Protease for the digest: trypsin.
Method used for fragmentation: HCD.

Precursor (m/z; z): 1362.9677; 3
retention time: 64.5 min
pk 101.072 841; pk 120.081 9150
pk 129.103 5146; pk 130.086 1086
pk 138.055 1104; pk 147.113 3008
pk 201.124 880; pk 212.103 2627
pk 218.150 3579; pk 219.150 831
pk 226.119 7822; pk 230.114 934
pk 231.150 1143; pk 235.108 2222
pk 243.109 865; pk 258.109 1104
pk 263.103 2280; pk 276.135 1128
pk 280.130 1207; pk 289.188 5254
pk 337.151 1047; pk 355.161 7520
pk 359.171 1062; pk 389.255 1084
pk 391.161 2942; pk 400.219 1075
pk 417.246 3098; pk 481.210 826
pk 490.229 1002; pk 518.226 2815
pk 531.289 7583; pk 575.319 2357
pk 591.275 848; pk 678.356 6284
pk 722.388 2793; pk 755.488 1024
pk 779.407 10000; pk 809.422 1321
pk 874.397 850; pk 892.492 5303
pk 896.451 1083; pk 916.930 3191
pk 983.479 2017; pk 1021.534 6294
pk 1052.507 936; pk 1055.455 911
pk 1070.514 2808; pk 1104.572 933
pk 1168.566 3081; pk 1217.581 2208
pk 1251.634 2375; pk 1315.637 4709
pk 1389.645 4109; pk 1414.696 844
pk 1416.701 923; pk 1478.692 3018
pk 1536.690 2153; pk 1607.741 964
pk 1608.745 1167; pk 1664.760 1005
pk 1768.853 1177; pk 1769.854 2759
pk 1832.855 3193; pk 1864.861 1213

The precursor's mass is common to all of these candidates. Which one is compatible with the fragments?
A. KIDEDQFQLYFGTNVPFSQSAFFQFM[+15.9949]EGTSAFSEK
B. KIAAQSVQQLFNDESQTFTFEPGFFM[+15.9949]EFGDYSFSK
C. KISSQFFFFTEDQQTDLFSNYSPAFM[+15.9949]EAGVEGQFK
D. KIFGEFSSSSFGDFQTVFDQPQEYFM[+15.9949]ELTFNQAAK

The answer is D, KIFGEFSSSSFGDFQTVFDQPQEYFM[+15.9949]ELTFNQAAK. How many b and y ions match? 1 for A, 2 for B, 1 for C and 27 for D.

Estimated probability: 0.99
Assigned peaks:
147.113	y1
218.150	y2
289.188	y3
417.246	y4
531.289	y5
678.356	y6
779.407	y7
892.492	y8
1021.534	y9
1168.566	y10
1315.637	y11
1478.692	y12
1607.741	y13
1832.855	y15
916.930	y15++
389.255	b3
575.319	b5
722.388	b6
809.422	b7
896.451	b8
983.479	b9
1070.514	b10
1217.581	b11
1389.645	b13
1536.690	b14
1664.760	b15
1864.861	b17
129.103	y1-H2O
130.086	y1-NH3
201.124	y2-NH3
400.219	y4-NH3
1104.572	y10-CH4SO
1251.634	y11-CH4SO
1414.696	y12-CH4SO
1768.853	y15-CH4SO
1052.507	b10-H2O
874.397	b16-H2O++
212.103	internal-QT-H2O
226.119	internal-QP
230.114	internal-QT
235.108	internal-FS
243.109	internal-NQ
258.109	internal-QE
263.103	internal-DF
276.135	internal-FQ
337.151	internal-PQE-H2O
355.161	internal-PQE
391.161	internal-DFQ
481.210	internal-FGEF
490.229	internal-VFDQ
518.226	internal-PQEY
101.072	Q immonium
120.081	F immonium
1608.745	y13 M+1